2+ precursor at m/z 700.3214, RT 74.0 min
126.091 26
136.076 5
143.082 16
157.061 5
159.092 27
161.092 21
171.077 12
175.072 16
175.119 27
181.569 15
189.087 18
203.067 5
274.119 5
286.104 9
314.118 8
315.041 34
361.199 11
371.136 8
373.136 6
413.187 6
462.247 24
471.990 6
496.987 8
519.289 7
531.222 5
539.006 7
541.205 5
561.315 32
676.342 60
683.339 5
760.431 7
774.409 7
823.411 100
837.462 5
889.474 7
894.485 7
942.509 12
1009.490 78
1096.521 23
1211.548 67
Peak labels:
  175.119 y1
  361.199 y2
  462.247 y3
  561.315 y4
  676.342 y5
  823.411 y6
  1009.490 y7
  1096.521 y8
  1211.548 y9
  189.087 b2
  171.077 b2-H2O
  286.104 b3-H2O
  373.136 b4-H2O
  161.092 a2
  175.072 N(+0.98)S-CO internal
  203.067 N(+0.98)S internal
  274.119 SW internal
  159.092 W immonium
Leading candidate: STN(+0.98)SWFDVTWR
Confidence: 99%
Calculated monoisotopic mass: 1398.6204 Da
Explained intensity: 72%
Bonds covered: 9 of 10
Stretches of unproven order: S1-T2

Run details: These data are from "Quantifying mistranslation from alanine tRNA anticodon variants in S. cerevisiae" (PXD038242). Biological source: Saccharomyces cerevisiae. Proteolysis: trypsin. Fragmentation was carried out by HCD, with Orbitrap Eclipse as the instrument.